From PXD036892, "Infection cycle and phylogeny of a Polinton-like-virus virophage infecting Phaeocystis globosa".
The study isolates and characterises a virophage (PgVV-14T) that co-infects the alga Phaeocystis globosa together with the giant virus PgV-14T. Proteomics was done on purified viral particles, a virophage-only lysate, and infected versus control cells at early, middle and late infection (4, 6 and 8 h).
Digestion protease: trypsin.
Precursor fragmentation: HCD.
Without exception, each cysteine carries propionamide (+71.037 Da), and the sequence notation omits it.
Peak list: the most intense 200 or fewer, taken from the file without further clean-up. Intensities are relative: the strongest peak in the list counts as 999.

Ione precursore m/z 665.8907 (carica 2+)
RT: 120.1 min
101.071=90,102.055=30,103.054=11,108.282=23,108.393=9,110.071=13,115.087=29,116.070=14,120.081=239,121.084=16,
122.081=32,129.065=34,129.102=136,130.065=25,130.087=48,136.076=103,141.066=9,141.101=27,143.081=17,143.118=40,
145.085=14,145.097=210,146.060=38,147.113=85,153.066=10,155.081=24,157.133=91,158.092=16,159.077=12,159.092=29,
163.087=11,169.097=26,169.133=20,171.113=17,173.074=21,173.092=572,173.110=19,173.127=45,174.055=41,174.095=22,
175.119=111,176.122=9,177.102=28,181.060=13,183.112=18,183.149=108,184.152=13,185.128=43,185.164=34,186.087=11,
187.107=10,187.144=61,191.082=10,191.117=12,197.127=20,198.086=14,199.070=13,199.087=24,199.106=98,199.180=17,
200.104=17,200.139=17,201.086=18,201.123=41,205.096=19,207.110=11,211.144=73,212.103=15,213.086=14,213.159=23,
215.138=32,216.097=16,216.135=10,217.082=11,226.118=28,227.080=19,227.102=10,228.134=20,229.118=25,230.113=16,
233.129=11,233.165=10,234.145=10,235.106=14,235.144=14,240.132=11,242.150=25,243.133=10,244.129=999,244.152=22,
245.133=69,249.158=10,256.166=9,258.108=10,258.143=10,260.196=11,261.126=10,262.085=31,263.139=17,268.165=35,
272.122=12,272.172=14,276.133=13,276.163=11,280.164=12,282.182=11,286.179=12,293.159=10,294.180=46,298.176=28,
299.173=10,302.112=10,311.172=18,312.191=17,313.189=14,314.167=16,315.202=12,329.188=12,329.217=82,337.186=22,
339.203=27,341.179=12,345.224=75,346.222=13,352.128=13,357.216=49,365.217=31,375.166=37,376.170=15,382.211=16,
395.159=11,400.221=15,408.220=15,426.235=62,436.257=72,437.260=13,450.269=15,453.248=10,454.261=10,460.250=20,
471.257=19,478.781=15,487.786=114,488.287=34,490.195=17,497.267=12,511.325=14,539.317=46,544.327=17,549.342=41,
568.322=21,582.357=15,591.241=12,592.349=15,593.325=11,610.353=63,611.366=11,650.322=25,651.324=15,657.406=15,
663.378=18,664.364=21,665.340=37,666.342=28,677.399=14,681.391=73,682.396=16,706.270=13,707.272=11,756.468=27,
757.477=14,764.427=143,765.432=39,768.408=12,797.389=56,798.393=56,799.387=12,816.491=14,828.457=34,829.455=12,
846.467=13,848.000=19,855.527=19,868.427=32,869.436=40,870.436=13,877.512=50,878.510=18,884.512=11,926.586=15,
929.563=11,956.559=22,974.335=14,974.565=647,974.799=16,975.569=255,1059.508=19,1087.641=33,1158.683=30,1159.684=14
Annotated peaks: 147.113 is y1+, 294.180 is y2+, 365.217 is y3+, 436.257 is y4+, 549.342 is y5+, 677.399 is y6+, 339.203 is y6++, 764.427 is y7+, 877.512 is y8+, 974.565 is y9+, 487.786 is y9++, 1087.641 is y10+, 544.327 is y10++, 1158.683 is y11+, 173.092 is b2+, 244.129 is b3+, 357.216 is b4+, 454.261 is b5+, 129.102 is y1-H2O+, 130.087 is y1-NH3+, 956.559 is y9-H2O+, 478.781 is y9-H2O++, 155.081 is b2-H2O+, 226.118 is b3-H2O+, 145.097 is a2+, 216.135 is a3+, 329.217 is a4+, 115.087 is internal AA-CO, 143.081 is internal AA, 157.133 is internal AL-CO, 173.127 is internal LS-CO, 183.112 is internal LS-H2O, 183.149 is internal LP-CO, 185.128 is internal AL, 198.086 is internal SQ-H2O, 201.123 is internal LS, 211.144 is internal LP, 216.097 is internal SQ, 242.150 is internal QL, 256.166 is internal AAL, 280.164 is internal PLS-H2O, 282.182 is internal ALP, 298.176 is internal PLS, 313.189 is internal QLA, 400.221 is internal SQLA, 426.235 is internal PLSQ, 539.317 is internal PLSQL, 610.353 is internal PLSQLA, 101.071 is imm Q, 120.081 is imm F, 121.084 is imm F iso1, 184.152 is internal LP-CO iso1, 245.133 is b3+ iso1, 437.260 is y4+ iso1, 488.287 is y9++ iso1, 765.432 is y7+ iso1, 878.510 is y8+ iso1, 975.569 is y9+ iso1, 1159.684 is y11+ iso1
Best hit: TAALPLSQLAAFK
ID confidence: 99%
Next best: none
Calculated mass: 1329.7656 Da; Cleavages seen: 11 of 12; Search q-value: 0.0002; Protein: AMP-dependent synthetase/ligase domain-containing protein (PANT1444_LOCUS17848, A0A7S0NBT8); Position in protein: 121-133; Neutral mass: 1329.767 Da; Order taken from the database: T1-A2